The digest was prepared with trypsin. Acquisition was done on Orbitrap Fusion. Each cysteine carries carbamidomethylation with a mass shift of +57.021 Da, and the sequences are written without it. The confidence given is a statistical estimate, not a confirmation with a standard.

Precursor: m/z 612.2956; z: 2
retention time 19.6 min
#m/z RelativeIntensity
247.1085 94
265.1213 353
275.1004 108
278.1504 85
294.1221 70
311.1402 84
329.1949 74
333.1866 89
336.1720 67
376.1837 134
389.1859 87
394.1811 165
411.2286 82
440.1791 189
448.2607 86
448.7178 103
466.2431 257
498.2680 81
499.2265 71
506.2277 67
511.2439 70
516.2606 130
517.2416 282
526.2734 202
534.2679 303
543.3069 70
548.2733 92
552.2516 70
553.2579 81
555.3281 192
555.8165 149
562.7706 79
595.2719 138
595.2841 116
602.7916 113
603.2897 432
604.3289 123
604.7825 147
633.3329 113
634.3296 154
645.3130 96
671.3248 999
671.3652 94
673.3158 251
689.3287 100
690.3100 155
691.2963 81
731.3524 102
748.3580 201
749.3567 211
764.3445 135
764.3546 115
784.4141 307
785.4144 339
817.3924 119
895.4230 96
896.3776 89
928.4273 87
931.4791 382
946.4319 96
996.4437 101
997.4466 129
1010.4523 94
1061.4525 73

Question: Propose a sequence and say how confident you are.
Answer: EYFLHQQMK
Probability: 99%

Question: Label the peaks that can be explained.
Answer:
a2	265.1213
b2-H2O	275.1004
y2	278.1504
int. YF	311.1402
y5^2	336.1720
y3-NH3	389.1859
int. HQQ	394.1811
b3	440.1791
y7^2	466.2431
y4-H2O	516.2606
y4-NH3	517.2416
int. FLHQ	526.2734
y4	534.2679
b4	553.2579
prec-H2O^2	603.2897
y5	671.3248
b5	690.3100
y6	784.4141
b7-H2O	928.4273
y7	931.4791
b7	946.4319